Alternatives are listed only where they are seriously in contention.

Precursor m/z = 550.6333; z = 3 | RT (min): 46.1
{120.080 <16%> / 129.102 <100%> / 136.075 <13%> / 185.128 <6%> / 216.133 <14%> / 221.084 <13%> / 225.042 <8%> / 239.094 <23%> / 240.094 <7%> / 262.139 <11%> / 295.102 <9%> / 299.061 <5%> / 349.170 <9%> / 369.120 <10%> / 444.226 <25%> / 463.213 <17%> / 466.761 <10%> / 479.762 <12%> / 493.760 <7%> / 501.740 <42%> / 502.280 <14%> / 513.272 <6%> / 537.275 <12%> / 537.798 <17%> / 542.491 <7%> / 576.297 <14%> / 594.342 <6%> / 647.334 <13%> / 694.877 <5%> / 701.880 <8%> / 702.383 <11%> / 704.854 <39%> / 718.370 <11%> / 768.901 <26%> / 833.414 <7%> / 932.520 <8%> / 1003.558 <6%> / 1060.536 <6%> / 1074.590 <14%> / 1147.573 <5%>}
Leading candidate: IKLREYEAALNSKD 0.99
PTMs: none
Molecular formula: C72H120N20O24
Theoretical neutral mass: 1648.8784 Da
Explained intensity: 43%
Source protein: Lamin-B1 (LMNB1, P20700)
Location: 133-146
Observed mass: 1648.878 Da
Fragment assignments: y12++ at 704.854; y13++ at 768.901; y4 at 463.213; b9++ at 537.798; internal SK at 216.133; b8++ at 502.280; y5 at 576.297; b9 at 1074.590; Imm-Y at 136.075; y6 at 647.334; y7 at 718.370; y2 at 262.139; b7++ at 466.761; y3 at 349.170; b7 at 932.520; b8 at 1003.558; internal AL at 185.128; b10++ at 594.342; b12++ at 694.877

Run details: The sample is from Homo sapiens. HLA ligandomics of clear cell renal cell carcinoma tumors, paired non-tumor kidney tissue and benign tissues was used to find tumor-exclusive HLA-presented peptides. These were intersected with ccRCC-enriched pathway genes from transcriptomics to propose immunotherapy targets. Sample conditions: material: tumor tissue; clinical group: clear cell renal cell carcinoma; extract: HLA class II peptides (Tü39 and L243 immunoprecipitation). Protease: none. Acquired on LTQ Orbitrap with HCD.